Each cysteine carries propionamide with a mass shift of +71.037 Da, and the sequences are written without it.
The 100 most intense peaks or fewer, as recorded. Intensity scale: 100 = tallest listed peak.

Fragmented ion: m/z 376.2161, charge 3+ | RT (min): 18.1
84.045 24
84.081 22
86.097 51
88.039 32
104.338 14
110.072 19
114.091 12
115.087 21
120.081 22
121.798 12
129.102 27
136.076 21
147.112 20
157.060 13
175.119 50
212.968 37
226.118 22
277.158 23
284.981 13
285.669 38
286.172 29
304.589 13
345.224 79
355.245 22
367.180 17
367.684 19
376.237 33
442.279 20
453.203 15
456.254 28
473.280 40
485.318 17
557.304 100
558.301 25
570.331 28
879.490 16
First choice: RVVSDPQGIR, 0.99
Elemental formula: C47H83N17O15; Neutral mass: 1125.626 Da
Ions assigned: y1 175.119, y3 345.224, y4 473.280, y5 570.331, y5++ 285.669, b3 355.245, b4 442.279, b5 557.304, y4-NH3 456.254, y5-NH3++ 277.158, b2-NH3++ 120.081, int(PQ) 226.118, Imm-Q-NH3 84.045, Imm-L/I 86.097, Imm-D 88.039, y5++ iso1 286.172

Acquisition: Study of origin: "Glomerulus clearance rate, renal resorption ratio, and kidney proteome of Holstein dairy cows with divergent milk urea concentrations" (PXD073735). Organism(s): Bos taurus. The sample: strain: German Holstein; material: kidney cortex and medulla; medium: total mixed ration, 15% crude protein. Enzyme: trypsin. Run on Q Exactive HF.